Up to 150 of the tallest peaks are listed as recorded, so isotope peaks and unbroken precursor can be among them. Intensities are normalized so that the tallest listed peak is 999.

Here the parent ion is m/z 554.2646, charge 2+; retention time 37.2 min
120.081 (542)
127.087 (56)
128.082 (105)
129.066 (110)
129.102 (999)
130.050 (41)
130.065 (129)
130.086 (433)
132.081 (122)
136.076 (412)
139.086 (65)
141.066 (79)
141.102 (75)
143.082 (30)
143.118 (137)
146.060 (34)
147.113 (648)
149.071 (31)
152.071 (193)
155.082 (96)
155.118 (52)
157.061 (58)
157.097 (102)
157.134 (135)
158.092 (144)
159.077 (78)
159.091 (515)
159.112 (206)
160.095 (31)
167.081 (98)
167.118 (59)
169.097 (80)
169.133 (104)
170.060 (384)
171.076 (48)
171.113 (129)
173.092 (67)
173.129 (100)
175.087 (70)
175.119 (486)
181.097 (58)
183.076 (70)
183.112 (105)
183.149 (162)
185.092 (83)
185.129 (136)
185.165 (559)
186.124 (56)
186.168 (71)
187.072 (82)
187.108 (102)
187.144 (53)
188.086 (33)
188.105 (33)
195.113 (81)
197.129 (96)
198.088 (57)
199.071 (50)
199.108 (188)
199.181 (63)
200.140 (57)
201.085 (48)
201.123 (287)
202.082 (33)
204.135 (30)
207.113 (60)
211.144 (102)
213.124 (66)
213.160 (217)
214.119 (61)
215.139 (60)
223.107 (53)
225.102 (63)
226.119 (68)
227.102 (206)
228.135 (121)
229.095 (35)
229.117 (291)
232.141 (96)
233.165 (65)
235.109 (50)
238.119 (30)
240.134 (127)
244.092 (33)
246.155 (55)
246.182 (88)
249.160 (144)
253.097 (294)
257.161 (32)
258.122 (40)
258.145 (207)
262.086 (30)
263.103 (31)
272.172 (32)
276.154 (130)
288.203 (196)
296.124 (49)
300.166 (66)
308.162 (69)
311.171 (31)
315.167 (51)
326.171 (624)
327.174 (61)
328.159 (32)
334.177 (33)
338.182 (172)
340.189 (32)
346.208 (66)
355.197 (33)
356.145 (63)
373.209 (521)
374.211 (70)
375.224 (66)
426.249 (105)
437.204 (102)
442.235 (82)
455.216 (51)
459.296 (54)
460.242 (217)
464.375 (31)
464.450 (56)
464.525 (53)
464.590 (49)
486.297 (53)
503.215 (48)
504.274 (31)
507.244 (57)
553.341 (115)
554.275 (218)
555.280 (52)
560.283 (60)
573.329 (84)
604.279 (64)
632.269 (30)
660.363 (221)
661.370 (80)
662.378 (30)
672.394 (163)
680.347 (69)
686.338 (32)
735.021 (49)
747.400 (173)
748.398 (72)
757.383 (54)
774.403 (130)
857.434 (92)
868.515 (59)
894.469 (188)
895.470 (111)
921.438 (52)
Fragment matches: 147.113 is y1, 276.154 is y2, 373.209 is y3, 460.242 is y4, 573.329 is y5, 660.363 is y6, 774.403 is y7, 921.438 is y8, 129.102 is y1-18, 130.086 is y1-17, 258.145 is y2-18, 355.197 is y3-18, 442.235 is y4-18, 757.383 is y7-17, 315.167 is int. NSL, 159.091 is Imm-W, 160.095 is Imm-W isotope, 374.211 is y3 isotope, 661.370 is y6 isotope, 662.378 is y6 2nd isotope
Putative peptide: WM[+15.9949]NSLSPEK
Match probability: 0.99
Modified residues: oxidation on M2 | Mass error: +7.2 ppm | Matched intensity: 25% | Bonds covered: 8 of 8 | From protein: Probable helicase with zinc finger domain (HELZ, P42694) | Location: 243-251 | Organism: Homo sapiens | Measured neutral mass: 1106.515 Da | Order not shown by the fragments: none

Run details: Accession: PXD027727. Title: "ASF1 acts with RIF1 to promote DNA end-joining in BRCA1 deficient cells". Organism of origin: Homo sapiens. Sample details: strain: HEK293T; material: cells; genotype: overexpression of SFB-tagged ASF1B; treatment: bait: SFB-ASF1B; extract: tandem affinity purification. enzyme=trypsin. Instrument used: Q Exactive HF. Fragmentation used: HCD.